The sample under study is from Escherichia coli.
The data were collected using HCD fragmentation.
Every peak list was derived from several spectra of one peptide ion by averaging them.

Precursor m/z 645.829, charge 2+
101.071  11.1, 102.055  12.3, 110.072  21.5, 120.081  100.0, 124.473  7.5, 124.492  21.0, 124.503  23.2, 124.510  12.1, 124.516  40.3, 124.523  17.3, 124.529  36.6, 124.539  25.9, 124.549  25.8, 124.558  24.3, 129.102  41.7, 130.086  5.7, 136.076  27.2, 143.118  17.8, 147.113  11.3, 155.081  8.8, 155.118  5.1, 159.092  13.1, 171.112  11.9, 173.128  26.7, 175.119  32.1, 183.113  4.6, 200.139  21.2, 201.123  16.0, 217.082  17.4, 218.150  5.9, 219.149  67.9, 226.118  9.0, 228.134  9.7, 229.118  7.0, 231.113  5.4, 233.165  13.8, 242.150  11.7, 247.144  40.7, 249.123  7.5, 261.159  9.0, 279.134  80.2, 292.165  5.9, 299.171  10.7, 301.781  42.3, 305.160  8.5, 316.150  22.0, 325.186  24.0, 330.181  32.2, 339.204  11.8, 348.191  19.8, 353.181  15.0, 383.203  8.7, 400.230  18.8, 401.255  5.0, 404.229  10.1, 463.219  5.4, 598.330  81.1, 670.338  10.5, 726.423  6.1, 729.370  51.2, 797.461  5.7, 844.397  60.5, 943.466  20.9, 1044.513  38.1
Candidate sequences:
1) VFTVDMPTPGAR (99%)
Modified residues: none
Intensity explained: 49%
Protein match: L-lactate dehydrogenase (lldD, P33232)
Protein positions: 153-164
Peak assignments: imm F 120.081, int. PG 155.081, int. TV-CO 173.128, y1 175.119, int. TV-H2O 183.113, int. TV 201.123, a2 219.149, int. PGA 226.118, int. FT-H2O 231.113, b2 247.144, int. FT 249.123, int. TVD 316.150, b3-H2O 330.181, b3 348.191, int. PTPG 353.181, y4-NH3 383.203, y4 400.230, int. FTVD 463.219, y6 598.330, y7 729.370, y8 844.397, y9 943.466, y10 1044.513